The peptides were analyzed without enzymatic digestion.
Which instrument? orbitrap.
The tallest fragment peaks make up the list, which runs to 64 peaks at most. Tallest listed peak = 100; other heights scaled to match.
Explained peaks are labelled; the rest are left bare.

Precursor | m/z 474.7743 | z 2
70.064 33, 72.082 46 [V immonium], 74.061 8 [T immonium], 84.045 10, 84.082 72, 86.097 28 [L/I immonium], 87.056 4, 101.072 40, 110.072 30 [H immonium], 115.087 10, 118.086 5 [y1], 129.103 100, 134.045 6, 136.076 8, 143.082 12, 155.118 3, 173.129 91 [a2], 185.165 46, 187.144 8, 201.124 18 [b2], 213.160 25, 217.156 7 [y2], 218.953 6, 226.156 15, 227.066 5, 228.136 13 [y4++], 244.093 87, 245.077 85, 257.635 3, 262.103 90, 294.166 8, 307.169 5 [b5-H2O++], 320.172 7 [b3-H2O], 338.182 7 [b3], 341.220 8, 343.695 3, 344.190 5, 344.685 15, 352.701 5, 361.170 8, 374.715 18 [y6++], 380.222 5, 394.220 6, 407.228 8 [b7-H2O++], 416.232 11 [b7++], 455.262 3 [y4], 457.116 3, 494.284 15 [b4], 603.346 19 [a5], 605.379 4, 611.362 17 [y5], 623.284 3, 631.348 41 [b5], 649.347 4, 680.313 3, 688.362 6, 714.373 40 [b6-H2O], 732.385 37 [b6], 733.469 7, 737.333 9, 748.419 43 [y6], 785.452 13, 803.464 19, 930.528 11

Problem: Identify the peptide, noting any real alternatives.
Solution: SIHRHTVV
Match probability: 99%

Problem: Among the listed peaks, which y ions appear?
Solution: y1, y2, y4, y5 and y6.

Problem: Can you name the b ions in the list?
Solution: b2, b3, b4, b5, b6 and b7.

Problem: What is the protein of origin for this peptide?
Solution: Centromere protein M (CENPM, Q9NSP4), residues 111 to 118.

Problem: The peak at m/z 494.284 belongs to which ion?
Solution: m/z 494.284 is identified as b4, representing the first 4 residues (SIHR), charge 1+.